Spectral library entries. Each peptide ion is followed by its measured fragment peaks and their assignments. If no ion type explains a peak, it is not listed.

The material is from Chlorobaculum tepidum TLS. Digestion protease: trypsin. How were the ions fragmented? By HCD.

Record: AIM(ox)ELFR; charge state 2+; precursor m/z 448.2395
647.3510,1000 = y5-CH4SO
711.3489,471 = y5
564.3137,422 = y4
185.1280,220 = b2
435.2714,193 = y3
322.1867,140 = y2
305.1602,114 = y2-NH3
324.1789,90 = y5-CH4SO^2
546.3071,69 = y4-H2O
574.2961,69 = b5
356.1774,50 = y5^2
416.2407,47 = prec-CH4SO^2
332.1642,43 = b3
390.1694,34 = internal IM(ox)E
Certainty: almost certain

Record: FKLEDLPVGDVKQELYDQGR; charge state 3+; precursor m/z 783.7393
360.1991,1000 = y3
1008.4738,671 = y8
802.4072,576 = y14^2
358.1609,567 = internal LED
369.1772,491 = internal PVGD
880.4148,440 = y7
276.1707,428 = b2
751.3740,386 = y6
1136.5698,386 = y9
1603.8052,349 = y14
991.4515,324 = y8-NH3
1408.6832,311 = y12 M+1
638.2898,309 = y5
1236.6458,263 = y10 M+1
1407.6820,254 = y12
389.2552,252 = b3
243.1338,235 = internal LE
1038.0212,231 = y18^2 M+1
1235.6400,216 = y10
468.2451,188 = internal PVGDV
197.1283,177 = internal PV
475.2277,164 = y4
183.1489,158 = internal LP-CO
746.4081,140 = b6
245.0766,135 = internal ED
1037.5201,127 = y18^2
211.1441,126 = internal LP
326.1709,113 = internal DLP
259.1439,109 = b2-NH3
596.3422,108 = internal PVGDVK
972.4750,103 = y17-NH3^2
232.1401,99 = y2
215.1391,94 = internal LE-CO
254.1496,91 = internal PVG
371.2463,88 = b3-H2O
186.0872,73 = internal QG
Certainty: almost certain

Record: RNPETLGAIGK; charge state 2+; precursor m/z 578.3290
204.1341,1000 = y2
839.4362,915 = b8
924.5251,604 = a9
768.3972,558 = b7
811.4393,461 = a8
952.5199,386 = b9
186.1235,269 = y2-H2O
1009.5445,231 = b10
317.2189,213 = y3
384.7037,154 = b7^2
187.1082,125 = y2-NH3
271.1514,118 = b2
598.2913,107 = b5
Certainty: almost certain

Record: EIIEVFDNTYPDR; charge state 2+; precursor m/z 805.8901
1027.4454,1000 = y8
243.1334,934 = b2
215.1387,752 = a2
1126.5140,572 = y9
1255.5596,459 = y10
765.3524,450 = y6
387.1989,393 = y3
356.2189,251 = b3
880.3800,237 = y7
Certainty: almost certain

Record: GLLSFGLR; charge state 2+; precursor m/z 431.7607
579.3250,1000 = y5
692.4087,638 = y6
492.2930,349 = y4
345.2244,151 = y3
328.1981,96 = y3-NH3
292.1292,85 = internal SFG
674.3983,73 = y6-H2O
201.1232,70 = internal LS
475.2665,60 = y4-NH3
562.2999,43 = y5-NH3
271.1765,40 = y2-NH3
207.1127,39 = internal SF-CO
561.3143,38 = y5-H2O
284.1969,31 = b3
405.2135,28 = internal LSFG
235.1077,21 = internal SF
422.7556,20 = prec-H2O^2
288.2028,18 = y2
318.1811,12 = internal FGL
246.6496,11 = y4^2
205.0972,11 = internal FG
Certainty: almost certain